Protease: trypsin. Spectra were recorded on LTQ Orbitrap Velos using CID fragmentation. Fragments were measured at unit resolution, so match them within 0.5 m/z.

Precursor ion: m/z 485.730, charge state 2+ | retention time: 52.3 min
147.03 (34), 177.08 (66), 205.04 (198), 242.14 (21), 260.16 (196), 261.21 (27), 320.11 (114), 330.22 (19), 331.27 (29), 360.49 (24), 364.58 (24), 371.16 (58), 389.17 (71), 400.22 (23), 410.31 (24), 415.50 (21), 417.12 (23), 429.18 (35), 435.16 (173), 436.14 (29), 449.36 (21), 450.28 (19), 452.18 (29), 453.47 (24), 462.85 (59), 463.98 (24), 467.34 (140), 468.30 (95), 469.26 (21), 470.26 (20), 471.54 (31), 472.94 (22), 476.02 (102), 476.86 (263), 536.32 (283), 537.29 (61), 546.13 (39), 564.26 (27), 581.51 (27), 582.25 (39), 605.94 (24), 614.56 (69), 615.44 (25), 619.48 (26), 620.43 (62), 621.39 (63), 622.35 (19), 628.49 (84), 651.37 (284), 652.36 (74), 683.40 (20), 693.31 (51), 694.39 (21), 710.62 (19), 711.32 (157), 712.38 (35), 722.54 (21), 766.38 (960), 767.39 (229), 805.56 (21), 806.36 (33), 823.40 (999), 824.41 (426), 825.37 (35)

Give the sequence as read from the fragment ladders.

The 2+ precursor ion, m/z 485.730, has neutral mass 969.445 Da.

y ions read from the C-terminal end; the starting point is water plus a proton (19.018):
y1 147.03: +128.01 = K/Q
y2 260.16: +113.13 = L/I
y3 389.17: +129.01 = E
y4 536.32: +147.15 = F
y5 651.37: +115.05 = D
y6 766.38: +115.01 = D
y7 823.40: +57.02 = G
Subtract the last y ion from the whole peptide (MH+): 147.05 = F

The b ladder begins at 1.007 (a proton) and is read from the N-terminus:
b2 205.04: +204.03 = a gap, perhaps C + T, or F + G, or G + M(+15.99)
b3 320.11: +115.07 = D
b4 435.16: +115.05 = D
b5 582.25: +147.09 = F
b6 711.32: +129.07 = E
From the end of the b ladder to the whole peptide (MH+, less water): 241.12 = a gap, perhaps K/Q + L/I

FGDDFELK matches; calculated mass 969.444 Da. The masses do not tell L from I or K from Q, so that choice is not read from the ladders.

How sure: very high, 99%
Fragment assignments: 823.40 [y7], 766.38 [y6], 651.37 [y5], 536.32 [y4], 476.86 [p-18^2], 767.39 [y6 13C], 205.04 [b2], 260.16 [y2], 435.16 [b4], 711.32 [b6], 320.11 [b3], 652.36 [y5 13C], 389.17 [y3], 177.08 [a2], 537.29 [y4 13C], 693.31 [b6-18], 582.25 [b5], 712.38 [b6 13C], 147.03 [y1], 436.14 [b4 13C], 564.26 [b5-18], 417.12 [b4-18], 694.39 [b6-18 13C]